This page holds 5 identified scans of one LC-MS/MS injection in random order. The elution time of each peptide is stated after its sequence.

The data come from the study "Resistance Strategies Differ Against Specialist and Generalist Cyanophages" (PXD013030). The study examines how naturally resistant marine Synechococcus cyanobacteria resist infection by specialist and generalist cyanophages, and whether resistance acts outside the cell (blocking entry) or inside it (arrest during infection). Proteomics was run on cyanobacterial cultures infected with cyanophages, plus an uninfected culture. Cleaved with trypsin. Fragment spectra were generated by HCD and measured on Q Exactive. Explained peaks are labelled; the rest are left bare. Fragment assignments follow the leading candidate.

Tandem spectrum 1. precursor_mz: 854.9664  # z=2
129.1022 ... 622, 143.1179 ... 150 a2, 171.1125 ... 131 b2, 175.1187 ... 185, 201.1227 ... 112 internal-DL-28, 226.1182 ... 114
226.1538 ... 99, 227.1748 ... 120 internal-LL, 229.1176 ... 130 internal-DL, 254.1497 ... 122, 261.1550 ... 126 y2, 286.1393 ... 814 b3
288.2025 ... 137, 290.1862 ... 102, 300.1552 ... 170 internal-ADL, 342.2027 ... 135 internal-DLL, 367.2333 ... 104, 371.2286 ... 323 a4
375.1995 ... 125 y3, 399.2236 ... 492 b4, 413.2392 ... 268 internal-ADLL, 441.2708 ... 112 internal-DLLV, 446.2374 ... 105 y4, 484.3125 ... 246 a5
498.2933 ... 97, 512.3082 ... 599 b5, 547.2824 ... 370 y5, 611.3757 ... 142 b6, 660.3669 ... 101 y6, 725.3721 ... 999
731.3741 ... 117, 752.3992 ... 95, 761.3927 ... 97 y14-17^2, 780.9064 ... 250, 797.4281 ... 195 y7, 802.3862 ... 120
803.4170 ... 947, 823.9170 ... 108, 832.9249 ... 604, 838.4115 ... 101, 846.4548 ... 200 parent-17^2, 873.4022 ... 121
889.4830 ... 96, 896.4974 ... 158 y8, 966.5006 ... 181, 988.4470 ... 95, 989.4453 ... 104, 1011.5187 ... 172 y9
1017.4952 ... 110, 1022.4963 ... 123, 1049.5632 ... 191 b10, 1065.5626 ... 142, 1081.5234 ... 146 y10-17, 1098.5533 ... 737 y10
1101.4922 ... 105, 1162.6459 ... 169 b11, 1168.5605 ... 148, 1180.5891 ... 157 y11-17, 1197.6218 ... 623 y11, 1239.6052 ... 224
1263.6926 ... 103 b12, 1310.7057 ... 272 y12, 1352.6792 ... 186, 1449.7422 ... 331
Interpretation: VADLLVSDVHITANKN
Confidence: confident
RT (min): 137.1

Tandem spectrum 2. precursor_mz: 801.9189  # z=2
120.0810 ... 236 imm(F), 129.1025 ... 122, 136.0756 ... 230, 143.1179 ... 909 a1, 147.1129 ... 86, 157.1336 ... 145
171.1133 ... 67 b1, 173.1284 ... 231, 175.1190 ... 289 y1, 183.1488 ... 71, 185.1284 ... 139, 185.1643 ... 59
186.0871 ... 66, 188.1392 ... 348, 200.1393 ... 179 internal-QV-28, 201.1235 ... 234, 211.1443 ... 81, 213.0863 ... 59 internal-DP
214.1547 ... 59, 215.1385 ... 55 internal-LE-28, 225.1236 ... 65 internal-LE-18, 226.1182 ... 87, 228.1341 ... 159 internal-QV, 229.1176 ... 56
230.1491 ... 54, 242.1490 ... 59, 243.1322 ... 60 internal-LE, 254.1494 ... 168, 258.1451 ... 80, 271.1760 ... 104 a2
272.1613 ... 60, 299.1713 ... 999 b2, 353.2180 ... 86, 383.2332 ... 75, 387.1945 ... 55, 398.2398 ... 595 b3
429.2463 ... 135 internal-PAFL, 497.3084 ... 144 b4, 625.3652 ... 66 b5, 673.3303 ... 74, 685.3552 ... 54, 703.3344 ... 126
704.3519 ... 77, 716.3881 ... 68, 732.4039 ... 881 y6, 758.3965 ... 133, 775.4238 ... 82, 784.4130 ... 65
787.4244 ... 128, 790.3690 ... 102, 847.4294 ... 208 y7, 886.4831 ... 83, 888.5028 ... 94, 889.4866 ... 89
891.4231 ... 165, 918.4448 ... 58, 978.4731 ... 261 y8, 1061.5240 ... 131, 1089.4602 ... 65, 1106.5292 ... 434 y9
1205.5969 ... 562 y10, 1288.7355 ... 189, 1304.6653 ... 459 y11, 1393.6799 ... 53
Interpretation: (+57.02)-LQVVQMDPAFLER
Confidence: fairly confident
RT (min): 178.9

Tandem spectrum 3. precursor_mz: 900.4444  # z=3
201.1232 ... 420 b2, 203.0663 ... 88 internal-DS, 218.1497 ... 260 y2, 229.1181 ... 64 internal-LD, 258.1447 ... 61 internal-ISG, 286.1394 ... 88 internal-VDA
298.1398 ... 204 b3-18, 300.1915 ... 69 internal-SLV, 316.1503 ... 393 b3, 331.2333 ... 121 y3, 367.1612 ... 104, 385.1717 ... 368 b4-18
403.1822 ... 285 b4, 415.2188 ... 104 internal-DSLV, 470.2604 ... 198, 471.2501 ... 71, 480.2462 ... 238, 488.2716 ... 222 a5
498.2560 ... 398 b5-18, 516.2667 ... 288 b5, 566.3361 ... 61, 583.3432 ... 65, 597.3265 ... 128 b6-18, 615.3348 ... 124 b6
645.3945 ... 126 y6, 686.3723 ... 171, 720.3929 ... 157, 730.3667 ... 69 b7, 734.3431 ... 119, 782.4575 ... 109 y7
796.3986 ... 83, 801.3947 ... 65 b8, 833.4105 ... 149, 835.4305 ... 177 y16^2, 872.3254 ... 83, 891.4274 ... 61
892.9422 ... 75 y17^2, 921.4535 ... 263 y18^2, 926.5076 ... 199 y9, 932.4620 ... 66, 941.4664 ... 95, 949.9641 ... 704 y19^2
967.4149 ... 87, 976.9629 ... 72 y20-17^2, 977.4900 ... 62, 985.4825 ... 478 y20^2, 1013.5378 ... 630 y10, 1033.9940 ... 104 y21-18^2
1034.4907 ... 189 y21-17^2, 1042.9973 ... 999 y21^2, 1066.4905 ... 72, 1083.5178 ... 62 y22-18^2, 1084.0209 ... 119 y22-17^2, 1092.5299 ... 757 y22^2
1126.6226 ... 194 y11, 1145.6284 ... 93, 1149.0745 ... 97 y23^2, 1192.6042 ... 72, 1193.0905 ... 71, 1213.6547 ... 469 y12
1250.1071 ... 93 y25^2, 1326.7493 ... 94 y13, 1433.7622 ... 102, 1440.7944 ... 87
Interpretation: SLDSLVDAGGDNDNLSISGSHSNLIAK
Confidence: confident
RT (min): 159.6

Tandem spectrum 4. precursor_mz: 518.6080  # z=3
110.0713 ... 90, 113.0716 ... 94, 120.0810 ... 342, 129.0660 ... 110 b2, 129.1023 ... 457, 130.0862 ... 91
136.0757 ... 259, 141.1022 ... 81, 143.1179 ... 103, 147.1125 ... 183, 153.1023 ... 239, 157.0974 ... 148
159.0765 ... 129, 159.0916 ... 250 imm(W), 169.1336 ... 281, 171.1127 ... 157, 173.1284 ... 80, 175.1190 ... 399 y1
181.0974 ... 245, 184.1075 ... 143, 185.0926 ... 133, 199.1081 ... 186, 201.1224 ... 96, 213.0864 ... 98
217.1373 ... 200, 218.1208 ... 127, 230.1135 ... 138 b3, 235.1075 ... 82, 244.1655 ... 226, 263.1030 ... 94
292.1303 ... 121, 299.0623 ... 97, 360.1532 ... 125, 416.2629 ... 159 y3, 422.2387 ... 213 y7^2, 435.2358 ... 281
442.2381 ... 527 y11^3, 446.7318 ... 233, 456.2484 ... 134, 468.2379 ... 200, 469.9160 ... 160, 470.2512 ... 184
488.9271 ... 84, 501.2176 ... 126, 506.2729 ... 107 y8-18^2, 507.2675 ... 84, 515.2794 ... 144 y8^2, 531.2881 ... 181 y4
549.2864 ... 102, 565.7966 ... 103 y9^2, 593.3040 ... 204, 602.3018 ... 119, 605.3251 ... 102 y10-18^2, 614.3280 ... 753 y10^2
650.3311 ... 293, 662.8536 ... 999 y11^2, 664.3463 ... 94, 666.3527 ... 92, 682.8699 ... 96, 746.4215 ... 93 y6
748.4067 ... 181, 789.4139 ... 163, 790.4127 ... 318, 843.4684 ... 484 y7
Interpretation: AGTPPTWPSKDQLR
Confidence: confident
RT (min): 102.4

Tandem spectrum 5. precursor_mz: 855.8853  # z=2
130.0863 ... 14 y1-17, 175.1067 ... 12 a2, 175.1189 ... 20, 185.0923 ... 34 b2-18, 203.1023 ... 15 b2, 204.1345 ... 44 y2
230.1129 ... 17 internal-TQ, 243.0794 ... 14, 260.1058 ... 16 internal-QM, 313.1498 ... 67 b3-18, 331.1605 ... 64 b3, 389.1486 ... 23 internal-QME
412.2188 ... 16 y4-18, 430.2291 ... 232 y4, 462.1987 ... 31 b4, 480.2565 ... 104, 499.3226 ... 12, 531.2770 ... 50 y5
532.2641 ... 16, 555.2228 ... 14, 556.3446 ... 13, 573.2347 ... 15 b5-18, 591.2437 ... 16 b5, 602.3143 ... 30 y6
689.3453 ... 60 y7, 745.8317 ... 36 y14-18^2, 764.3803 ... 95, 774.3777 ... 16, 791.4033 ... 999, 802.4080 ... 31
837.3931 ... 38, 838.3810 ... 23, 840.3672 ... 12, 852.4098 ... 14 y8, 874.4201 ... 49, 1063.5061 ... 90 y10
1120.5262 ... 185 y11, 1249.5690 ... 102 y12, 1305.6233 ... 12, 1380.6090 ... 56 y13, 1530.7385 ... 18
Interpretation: TTQMEGPNYSATPEGK
Confidence: confident
RT (min): 82.2